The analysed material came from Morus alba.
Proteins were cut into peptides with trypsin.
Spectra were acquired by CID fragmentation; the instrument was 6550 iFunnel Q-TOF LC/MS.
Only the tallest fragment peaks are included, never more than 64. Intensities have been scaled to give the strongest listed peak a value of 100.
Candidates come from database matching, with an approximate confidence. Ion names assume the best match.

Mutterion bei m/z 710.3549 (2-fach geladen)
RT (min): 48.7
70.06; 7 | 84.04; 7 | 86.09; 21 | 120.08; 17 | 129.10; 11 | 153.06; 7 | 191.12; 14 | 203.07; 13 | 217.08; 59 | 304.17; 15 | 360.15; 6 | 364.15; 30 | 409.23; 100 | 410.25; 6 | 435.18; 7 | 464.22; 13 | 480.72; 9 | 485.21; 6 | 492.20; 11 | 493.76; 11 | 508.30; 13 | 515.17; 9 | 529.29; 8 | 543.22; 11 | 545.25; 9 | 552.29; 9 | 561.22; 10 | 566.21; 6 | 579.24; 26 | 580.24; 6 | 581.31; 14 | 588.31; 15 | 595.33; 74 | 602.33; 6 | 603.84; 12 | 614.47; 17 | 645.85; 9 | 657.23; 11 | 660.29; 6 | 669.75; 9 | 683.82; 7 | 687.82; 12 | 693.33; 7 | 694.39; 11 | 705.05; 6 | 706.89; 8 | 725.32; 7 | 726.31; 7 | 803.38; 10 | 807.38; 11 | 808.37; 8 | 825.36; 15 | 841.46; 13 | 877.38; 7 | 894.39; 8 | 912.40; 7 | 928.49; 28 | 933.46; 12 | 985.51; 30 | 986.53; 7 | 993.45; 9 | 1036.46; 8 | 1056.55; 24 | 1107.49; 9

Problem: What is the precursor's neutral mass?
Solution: 1418.695 Da, the result of (m/z minus 1.00728) times 2.

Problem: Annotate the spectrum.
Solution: 409.23 is y3 | 595.33 is y5 | 217.08 is b2 | 985.51 is y9 | 364.15 is b3 | 928.49 is y8 | 579.24 is b6 | 1056.55 is y10 | 120.08 is imm F | 825.36 is b8 | 841.46 is y7 | 508.30 is y4 | 694.39 is y6 | 492.20 is b5 | 807.38 is b8-H2O | 561.22 is b6-H2O | 993.45 is b10-H2O | 894.39 is b9-H2O | 70.06 is imm P | 84.04 is imm E-H2O | 726.31 is b7 | 435.18 is b4 | 912.40 is b9 | 602.33 is y11^2+

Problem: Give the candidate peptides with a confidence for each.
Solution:
  SEFAGSFVSVPHR - 0.99